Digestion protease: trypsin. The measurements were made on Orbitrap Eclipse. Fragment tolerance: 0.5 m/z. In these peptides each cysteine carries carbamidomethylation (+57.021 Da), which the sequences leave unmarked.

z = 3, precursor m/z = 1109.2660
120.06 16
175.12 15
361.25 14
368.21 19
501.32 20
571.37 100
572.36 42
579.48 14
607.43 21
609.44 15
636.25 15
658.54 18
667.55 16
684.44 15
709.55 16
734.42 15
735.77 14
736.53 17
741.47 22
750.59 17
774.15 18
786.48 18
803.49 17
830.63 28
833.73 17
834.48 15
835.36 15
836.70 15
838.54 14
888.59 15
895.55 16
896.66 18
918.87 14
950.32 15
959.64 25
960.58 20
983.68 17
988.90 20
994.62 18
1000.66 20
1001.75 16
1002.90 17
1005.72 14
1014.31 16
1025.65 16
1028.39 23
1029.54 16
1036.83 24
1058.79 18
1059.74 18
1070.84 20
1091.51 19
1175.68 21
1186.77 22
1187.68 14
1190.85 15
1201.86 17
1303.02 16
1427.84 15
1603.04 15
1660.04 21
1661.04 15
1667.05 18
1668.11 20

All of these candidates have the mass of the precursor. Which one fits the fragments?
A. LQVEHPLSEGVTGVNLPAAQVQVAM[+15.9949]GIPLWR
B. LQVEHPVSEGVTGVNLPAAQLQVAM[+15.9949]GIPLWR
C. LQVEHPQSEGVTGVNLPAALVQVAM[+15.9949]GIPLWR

LQVEHPVSEGVTGVNLPAAQLQVAM[+15.9949]GIPLWR, labeled B.

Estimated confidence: near certain
Matched peaks: 175.12 is y1; 361.25 is y2; 571.37 is y4; 572.36 is y4 M+1; 579.48 is a5 or b11-18^2+; 607.43 is b5; 667.55 is b13^2+ or y5-17; 684.44 is y5; 741.47 is y6; 774.15 is b15^2+; 786.48 is b7-17; 803.49 is b7; 830.63 is b16^2+; 888.59 is y7; 950.32 is b19^2+; 959.64 is y8; 1014.31 is b20^2+; 1025.65 is y19^2+; 1058.79 is y9; 1070.84 is b21^2+; 1175.68 is b11; 1186.77 is y10; 1187.68 is y10 M+1; 1427.84 is y12; 1660.04 is b16; 1661.04 is b16 M+1; 1667.05 is y15; 1668.11 is y15 M+1